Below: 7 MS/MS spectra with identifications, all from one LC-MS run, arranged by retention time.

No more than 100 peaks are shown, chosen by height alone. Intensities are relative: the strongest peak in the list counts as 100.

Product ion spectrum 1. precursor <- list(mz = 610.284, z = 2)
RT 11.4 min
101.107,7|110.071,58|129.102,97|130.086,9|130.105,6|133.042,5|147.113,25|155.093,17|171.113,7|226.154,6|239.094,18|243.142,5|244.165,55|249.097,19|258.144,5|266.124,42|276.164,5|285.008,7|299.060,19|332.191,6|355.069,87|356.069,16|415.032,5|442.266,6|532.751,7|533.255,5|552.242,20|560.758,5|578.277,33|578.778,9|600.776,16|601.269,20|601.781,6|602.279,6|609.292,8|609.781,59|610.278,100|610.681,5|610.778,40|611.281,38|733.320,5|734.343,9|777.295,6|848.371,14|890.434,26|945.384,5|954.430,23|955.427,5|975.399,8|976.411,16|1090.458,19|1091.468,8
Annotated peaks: y1 = 147.113 | y2 = 244.165 | y4 = 442.266 | y6 = 733.320 | y7 = 848.371 | y8 = 976.411 | y9 = 1090.458 | b2 = 243.142 | b6 = 777.295 | b8 = 975.399 | y1-H2O = 129.102 | y1-NH3 = 130.086 | y2-H2O = 226.154 | a1 = 101.107 | precursor-H2O²⁺ = 600.776 | precursor-NH3²⁺ = 601.269 | precursor²⁺ = 609.781 | immonium C(cam) = 133.042 | y1-H2O iso1 = 130.105 | precursor²⁺ iso1 = 610.278 | precursor²⁺ iso2 = 610.778 | precursor²⁺ iso3 = 611.281 | y9 iso1 = 1091.468
Best match: KNQDMC[Carbamidomethyl]PTPK via the M+1 peak - very high, 99%
Calculated mass: 1217.5533 Da; Protein's organism: Nasonia vitripennis

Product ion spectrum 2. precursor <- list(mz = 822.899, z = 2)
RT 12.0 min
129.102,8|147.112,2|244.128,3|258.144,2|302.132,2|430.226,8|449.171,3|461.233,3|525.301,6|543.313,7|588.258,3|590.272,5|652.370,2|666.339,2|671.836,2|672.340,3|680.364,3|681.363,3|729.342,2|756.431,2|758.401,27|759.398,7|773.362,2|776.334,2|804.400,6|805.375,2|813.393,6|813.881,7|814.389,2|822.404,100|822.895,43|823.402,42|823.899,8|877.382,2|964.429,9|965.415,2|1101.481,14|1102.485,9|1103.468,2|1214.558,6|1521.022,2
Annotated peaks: y1 = 147.112 | y4 = 461.233 | y5 = 590.272 | y7 = 776.334 | y8 = 877.382 | y9 = 964.429 | y10 = 1101.481 | y11 = 1214.558 | y12²⁺ = 671.836 | y13²⁺ = 729.342 | b3 = 302.132 | b4 = 430.226 | b5 = 543.313 | b6 = 680.364 | y1-H2O = 129.102 | y2-H2O = 258.144 | b5-H2O = 525.301 | a6 = 652.370 | precursor-H2O²⁺ = 813.393 | precursor-NH3²⁺ = 813.881 | internal DK = 244.128 | y12²⁺ iso1 = 672.340 | b6 iso1 = 681.363 | precursor-NH3²⁺ iso1 = 814.389 | y10 iso1 = 1102.485
Best match: VSDKIHSTADEANEK via the M+1 peak - very high, 99%
Calculated mass: 1642.7798 Da

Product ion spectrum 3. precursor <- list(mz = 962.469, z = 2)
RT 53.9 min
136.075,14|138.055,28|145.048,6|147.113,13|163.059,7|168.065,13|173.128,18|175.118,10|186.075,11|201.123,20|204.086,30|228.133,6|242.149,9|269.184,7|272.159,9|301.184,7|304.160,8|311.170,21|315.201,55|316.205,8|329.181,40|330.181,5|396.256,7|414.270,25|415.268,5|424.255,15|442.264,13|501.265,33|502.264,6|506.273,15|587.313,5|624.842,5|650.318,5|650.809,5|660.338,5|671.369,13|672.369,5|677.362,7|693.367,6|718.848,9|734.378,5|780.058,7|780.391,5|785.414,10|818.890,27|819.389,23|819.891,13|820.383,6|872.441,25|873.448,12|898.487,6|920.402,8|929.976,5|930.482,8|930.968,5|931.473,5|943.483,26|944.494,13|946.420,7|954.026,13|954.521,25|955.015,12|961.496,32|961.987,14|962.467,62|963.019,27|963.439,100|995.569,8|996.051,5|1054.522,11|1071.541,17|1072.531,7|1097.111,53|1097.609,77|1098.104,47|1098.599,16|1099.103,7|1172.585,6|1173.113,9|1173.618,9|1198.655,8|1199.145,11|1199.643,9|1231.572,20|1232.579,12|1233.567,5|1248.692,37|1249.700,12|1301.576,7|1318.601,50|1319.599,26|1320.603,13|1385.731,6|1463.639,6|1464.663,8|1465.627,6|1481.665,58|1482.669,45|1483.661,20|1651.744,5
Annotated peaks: y1 = 147.113 | y3 = 315.201 | y5 = 501.265 | y7 = 671.369 | y8 = 785.414 | y9 = 872.441 | y10 = 943.483 | y11 = 1071.541 | y12 = 1231.572 | y13 = 1318.601 | y14 = 1481.665 | b2 = 201.123 | b3 = 272.159 | b4 = 329.181 | b5 = 442.264 | y11-NH3 = 1054.522 | y13-NH3 = 1301.576 | y14-H2O = 1463.639 | b4-H2O = 311.170 | b5-H2O = 424.255 | b6-H2O = 587.313 | a2 = 173.128 | a4 = 301.184 | a5 = 414.270 | internal GIG = 228.133 | internal LAG = 242.149 | immonium Y = 136.075 | y3 iso1 = 316.205 | b4 iso1 = 330.181 | y5 iso1 = 502.264 | y7 iso1 = 672.369 | y9 iso1 = 873.448 | y10 iso1 = 944.494 | y12 iso1 = 1232.579 | y13 iso1 = 1319.599 | y13 iso2 = 1320.603 | y14 iso1 = 1482.669 | y14 iso2 = 1483.661
Best match: SLAGIYSC[Carbamidomethyl]QASNGIGEPAK via the M+1 peak - very high, 99%
Calculated mass: 1921.9204 Da

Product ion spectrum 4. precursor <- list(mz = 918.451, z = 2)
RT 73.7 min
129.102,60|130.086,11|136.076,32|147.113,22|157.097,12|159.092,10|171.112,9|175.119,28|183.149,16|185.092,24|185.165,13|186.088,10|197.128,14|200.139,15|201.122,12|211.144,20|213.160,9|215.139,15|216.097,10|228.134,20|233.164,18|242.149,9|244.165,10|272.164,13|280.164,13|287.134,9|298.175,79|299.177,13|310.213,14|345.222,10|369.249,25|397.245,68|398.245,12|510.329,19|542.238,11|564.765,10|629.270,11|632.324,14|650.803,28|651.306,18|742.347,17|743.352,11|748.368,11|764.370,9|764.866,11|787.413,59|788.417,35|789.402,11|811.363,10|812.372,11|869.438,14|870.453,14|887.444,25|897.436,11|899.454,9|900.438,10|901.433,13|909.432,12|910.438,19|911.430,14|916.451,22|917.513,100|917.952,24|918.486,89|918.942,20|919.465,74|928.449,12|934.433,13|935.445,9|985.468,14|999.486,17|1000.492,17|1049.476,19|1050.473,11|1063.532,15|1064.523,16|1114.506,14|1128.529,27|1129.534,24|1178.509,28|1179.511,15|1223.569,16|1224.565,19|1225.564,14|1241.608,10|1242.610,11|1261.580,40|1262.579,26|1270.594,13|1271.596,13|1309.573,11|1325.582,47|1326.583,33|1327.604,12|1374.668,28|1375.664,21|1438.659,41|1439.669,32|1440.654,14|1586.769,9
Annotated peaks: y1 = 175.119 | y3 = 345.222 | y6 = 748.368 | y8 = 934.433 | y9 = 1049.476 | y10 = 1178.509 | y11 = 1325.582 | y12 = 1438.659 | b2 = 185.092 | b3 = 298.175 | b4 = 397.245 | b5 = 510.329 | y9-CH4SO = 985.468 | y10-CH4SO = 1114.506 | y11-CH4SO = 1261.580 | y12-CH4SO = 1374.668 | b3-H2O = 280.164 | a2 = 157.097 | a4 = 369.249 | precursor-NH3²⁺ = 909.432 | precursor²⁺ = 917.952 | internal PLV = 310.213 | b3 iso1 = 299.177 | b4 iso1 = 398.245 | y9 iso1 = 1050.473 | y10 iso1 = 1179.511 | y11-CH4SO iso1 = 1262.579 | y11 iso1 = 1326.583 | y12-CH4SO iso1 = 1375.664 | y12 iso1 = 1439.669
Best match: SPLVIFEDADM[Oxidation]QQAVR via the M+1 peak - very high, 99%
Calculated mass: 1833.8931 Da; Protein's organism: Nasonia vitripennis

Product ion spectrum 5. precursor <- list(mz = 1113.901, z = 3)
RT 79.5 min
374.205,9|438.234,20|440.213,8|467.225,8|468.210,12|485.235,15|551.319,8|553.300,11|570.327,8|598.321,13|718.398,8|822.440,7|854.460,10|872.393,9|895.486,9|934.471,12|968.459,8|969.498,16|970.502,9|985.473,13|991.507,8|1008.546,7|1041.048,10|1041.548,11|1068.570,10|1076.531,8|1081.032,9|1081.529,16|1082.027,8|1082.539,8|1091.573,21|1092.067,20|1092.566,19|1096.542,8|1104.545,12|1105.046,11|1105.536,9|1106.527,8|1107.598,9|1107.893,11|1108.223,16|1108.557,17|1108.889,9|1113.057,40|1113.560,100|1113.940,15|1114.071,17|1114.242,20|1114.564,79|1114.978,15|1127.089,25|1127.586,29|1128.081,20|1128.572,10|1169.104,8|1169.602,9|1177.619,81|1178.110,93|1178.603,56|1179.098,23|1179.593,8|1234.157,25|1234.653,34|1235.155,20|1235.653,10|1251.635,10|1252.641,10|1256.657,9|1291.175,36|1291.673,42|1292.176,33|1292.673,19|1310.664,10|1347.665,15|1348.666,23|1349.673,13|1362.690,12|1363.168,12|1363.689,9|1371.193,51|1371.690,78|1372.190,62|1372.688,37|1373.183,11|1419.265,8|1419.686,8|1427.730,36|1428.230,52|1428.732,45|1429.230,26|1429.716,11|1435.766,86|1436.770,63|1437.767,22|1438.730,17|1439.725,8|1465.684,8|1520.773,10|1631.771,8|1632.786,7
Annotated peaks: y4 = 438.234 | y5 = 551.319 | y11 = 1256.657 | y17²⁺ = 1041.048 | y18²⁺ = 1091.573 | y19²⁺ = 1127.089 | y20²⁺ = 1177.619 | y21²⁺ = 1234.157 | y22²⁺ = 1291.175 | y23²⁺ = 1371.193 | y24²⁺ = 1427.730 | b5 = 485.235 | b6 = 598.321 | b8 = 872.393 | b9 = 985.473 | y23-NH3²⁺ = 1362.690 | b5-H2O = 467.225 | b5-NH3 = 468.210 | b9-NH3 = 968.459 | b19-H2O²⁺ = 1081.529 | a6 = 570.327 | precursor-NH3³⁺ = 1107.893 | precursor³⁺ = 1113.560 | y17²⁺ iso1 = 1041.548 | b19-H2O²⁺ iso1 = 1082.027 | y18²⁺ iso1 = 1092.067 | y18²⁺ iso2 = 1092.566 | precursor-NH3³⁺ iso1 = 1108.223 | precursor-NH3³⁺ iso2 = 1108.557 | precursor-NH3³⁺ iso3 = 1108.889 | y19²⁺ iso1 = 1127.586 | y19²⁺ iso2 = 1128.081 | y21²⁺ iso1 = 1234.653 | y21²⁺ iso2 = 1235.155 | y21²⁺ iso3 = 1235.653 | y22²⁺ iso1 = 1291.673 | y22²⁺ iso2 = 1292.176 | y22²⁺ iso3 = 1292.673 | y23²⁺ iso1 = 1371.690 | y23²⁺ iso2 = 1372.190 | y23²⁺ iso3 = 1372.688 | y24²⁺ iso1 = 1428.230 | y24²⁺ iso2 = 1428.732 | y24²⁺ iso3 = 1429.230
Best match: LGEGQLC[Carbamidomethyl]NITATTLYQYRPTLEQHLSFGK via the M+1 peak - very high, 99%
Calculated mass: 3337.6765 Da

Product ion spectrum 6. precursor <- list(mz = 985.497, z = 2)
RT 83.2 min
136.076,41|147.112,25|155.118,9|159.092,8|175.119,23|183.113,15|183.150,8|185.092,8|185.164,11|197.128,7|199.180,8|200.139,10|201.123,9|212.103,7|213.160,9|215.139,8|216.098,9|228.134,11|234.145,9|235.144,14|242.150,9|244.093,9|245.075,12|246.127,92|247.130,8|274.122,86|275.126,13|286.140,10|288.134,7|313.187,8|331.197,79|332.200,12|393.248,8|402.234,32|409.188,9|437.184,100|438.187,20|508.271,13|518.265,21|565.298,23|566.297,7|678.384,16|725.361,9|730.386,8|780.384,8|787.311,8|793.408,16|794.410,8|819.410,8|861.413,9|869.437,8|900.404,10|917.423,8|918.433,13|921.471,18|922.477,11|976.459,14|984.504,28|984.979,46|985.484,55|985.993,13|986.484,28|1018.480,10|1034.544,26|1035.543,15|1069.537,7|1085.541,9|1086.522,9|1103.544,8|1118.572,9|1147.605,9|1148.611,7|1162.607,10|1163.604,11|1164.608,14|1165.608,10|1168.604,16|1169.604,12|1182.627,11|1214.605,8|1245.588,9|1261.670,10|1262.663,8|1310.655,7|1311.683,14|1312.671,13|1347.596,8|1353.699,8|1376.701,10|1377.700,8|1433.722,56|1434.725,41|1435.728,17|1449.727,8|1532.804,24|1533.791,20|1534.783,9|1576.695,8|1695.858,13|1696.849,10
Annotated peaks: y1 = 147.112 | y2 = 234.145 | y3 = 331.197 | y4 = 402.234 | y5 = 565.298 | y6 = 678.384 | y7 = 793.408 | y8 = 921.471 | y9 = 1034.544 | y11 = 1261.670 | y12 = 1376.701 | y13 = 1433.722 | y14 = 1532.804 | y15 = 1695.858 | b2 = 274.122 | b3 = 437.184 | y3-H2O = 313.187 | b8-H2O = 917.423 | a2 = 246.127 | a3 = 409.188 | internal PS = 185.092 | internal NL-CO = 200.139 | internal QD-CO = 216.098 | internal NL = 228.134 | internal LQ = 242.150 | internal QD = 244.093 | immonium Y = 136.076 | a2 iso1 = 247.130 | b2 iso1 = 275.126 | y3 iso1 = 332.200 | b3 iso1 = 438.187 | y5 iso1 = 566.297 | y7 iso1 = 794.410 | b8-H2O iso1 = 918.433 | y8 iso1 = 922.477 | y9 iso1 = 1035.543 | y11 iso1 = 1262.663 | y12 iso1 = 1377.700 | y13 iso1 = 1434.725 | y13 iso2 = 1435.728 | y15 iso1 = 1696.849
Best match: C[Carbamidomethyl]LYVGDNLLQDIYAPSK via the M+1 peak - very high, 99%
Calculated mass: 1967.9663 Da; Protein's organism: Nasonia vitripennis

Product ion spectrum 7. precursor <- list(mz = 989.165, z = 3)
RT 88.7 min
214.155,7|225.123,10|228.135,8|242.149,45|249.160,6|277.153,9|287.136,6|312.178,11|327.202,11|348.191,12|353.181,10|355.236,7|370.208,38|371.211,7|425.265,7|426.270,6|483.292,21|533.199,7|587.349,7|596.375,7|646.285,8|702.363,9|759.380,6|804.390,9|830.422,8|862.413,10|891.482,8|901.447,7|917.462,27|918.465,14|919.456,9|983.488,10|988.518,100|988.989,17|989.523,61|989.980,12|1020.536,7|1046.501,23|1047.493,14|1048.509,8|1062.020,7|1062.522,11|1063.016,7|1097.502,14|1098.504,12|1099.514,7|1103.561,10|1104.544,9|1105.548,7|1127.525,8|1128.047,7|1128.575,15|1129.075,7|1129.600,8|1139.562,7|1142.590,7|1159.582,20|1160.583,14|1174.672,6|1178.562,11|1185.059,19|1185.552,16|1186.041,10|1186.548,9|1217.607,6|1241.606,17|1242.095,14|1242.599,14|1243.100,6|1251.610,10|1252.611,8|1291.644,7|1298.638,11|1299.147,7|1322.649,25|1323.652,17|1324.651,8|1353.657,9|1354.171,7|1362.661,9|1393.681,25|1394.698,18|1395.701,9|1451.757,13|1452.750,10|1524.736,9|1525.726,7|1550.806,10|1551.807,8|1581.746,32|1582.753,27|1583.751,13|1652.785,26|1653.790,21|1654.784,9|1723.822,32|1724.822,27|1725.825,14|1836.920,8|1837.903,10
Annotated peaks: y2 = 312.178 | y3 = 425.265 | y5 = 702.363 | y6 = 830.422 | y7 = 917.462 | y8 = 1046.501 | y9 = 1159.582 | y10 = 1322.649 | y11 = 1393.681 | y12 = 1524.736 | y13 = 1581.746 | y14 = 1652.785 | y15 = 1723.822 | y15²⁺ = 862.413 | y16 = 1836.920 | y19²⁺ = 1062.020 | y20²⁺ = 1127.525 | y21²⁺ = 1185.059 | y22²⁺ = 1241.606 | b2 = 242.149 | b3 = 370.208 | b4 = 483.292 | b5 = 596.375 | b10 = 1128.575 | y24-NH3²⁺ = 1353.657 | b2-NH3 = 225.123 | b3-NH3 = 353.181 | b9-NH3 = 983.488 | a2 = 214.155 | internal YL-CO = 249.160 | internal YL = 277.153 | internal SAQ = 287.136 | internal AYL = 348.191 | internal QLI = 355.236 | b3 iso1 = 371.211 | y7 iso1 = 918.465 | y19²⁺ iso1 = 1062.522 | y19²⁺ iso2 = 1063.016 | y9 iso1 = 1160.583 | y21²⁺ iso1 = 1185.552 | y10 iso1 = 1323.652 | y10 iso2 = 1324.651 | y12 iso1 = 1525.726 | y13 iso1 = 1582.753 | y13 iso2 = 1583.751 | y14 iso1 = 1653.790 | y14 iso2 = 1654.784 | y15 iso1 = 1724.822 | y15 iso2 = 1725.825
Best match: LQQLIDMSAQIAAGMAYLESQNYIHR via the M+1 peak - very high, 99%
Calculated mass: 2963.4633 Da; Protein's organism: Nasonia vitripennis

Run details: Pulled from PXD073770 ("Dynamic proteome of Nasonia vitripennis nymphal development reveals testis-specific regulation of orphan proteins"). Source species: Nasonia vitripennis. Digestion: trypsin. The instrument was Q Exactive HF.